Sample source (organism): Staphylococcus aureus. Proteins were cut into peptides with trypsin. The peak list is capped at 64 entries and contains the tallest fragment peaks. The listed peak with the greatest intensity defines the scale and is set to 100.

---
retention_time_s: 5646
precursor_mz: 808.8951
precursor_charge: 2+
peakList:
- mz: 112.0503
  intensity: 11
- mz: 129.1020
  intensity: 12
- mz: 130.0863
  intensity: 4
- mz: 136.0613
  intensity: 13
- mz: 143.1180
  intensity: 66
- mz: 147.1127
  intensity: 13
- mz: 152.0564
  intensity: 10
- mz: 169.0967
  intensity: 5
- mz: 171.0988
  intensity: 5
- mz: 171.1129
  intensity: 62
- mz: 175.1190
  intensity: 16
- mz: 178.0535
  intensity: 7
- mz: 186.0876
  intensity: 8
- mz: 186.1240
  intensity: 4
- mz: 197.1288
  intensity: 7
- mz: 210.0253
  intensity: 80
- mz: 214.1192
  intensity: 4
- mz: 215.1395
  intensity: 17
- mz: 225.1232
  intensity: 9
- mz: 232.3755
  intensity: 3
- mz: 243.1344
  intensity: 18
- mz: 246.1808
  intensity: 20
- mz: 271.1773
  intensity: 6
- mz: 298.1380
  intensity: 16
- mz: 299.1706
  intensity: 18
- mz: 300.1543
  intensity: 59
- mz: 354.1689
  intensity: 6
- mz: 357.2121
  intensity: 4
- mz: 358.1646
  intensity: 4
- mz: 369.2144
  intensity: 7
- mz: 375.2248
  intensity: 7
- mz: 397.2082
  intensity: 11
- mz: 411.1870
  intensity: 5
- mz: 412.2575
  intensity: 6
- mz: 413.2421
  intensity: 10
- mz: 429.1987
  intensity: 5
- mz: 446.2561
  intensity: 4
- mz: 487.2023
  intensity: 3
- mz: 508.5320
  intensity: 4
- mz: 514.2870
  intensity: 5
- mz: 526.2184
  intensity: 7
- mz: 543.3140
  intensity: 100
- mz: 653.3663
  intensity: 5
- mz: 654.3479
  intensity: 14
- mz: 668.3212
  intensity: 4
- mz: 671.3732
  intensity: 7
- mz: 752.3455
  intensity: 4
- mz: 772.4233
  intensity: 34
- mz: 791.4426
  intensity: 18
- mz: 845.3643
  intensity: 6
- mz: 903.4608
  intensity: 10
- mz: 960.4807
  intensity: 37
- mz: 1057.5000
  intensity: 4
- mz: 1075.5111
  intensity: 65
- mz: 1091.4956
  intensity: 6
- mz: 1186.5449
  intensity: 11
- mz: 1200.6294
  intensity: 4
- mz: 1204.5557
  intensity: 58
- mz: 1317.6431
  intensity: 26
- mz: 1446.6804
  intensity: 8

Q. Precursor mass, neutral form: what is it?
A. Multiplying (m/z − 1.00728) by 2 gives a neutral mass of 1615.776 Da.

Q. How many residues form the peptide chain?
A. Residues: 15.

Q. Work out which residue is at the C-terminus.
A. It is lysine (K).

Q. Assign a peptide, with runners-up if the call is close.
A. GIELEDGMTQPAEVK
Chance of being right: 99%
Runners-up: none

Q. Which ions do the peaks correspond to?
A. 147.11: y1 +K | 246.18: y2 +V | 375.22: y3 +E | 446.26: y4 +A | 543.31: y5 +P | 671.37: y6 +Q | 772.42: y7 +T | 903.46: y8 +M | 960.48: y9 +G | 1075.51: y10 +D | 1204.56: y11 +E | 1317.64: y12 +L | 1446.68: y13 +E | 171.11: b2 +GI | 300.15: b3 +E | 413.24: b4 +L | 845.36: b8 | 129.10: y1-H2O | 130.09: y1-NH3 | 357.21: y3-H2O | 653.37: y6-H2O | 654.35: y6-NH3 | 1057.50: y10-H2O | 1186.54: y11-H2O | 143.12: a2 | 169.10: int. PA | 215.14: int. IE-CO | 225.12: int. IE-H2O | 243.13: int. IE | 298.14: int. PAE | 397.21: int. PAEV | 487.20: int. ELED

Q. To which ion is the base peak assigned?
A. Assignment for m/z 543.3140: y5, i.e. the last 5 residues (PAEVK), charge 1+.

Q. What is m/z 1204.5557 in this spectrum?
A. That's y11 at m/z 1204.5557, in other words the last 11 residues (EDGMTQPAEVK), charge 1+.

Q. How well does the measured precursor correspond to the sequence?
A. The calculated value is m/z 808.8954, and the resulting error is -0.4 ppm.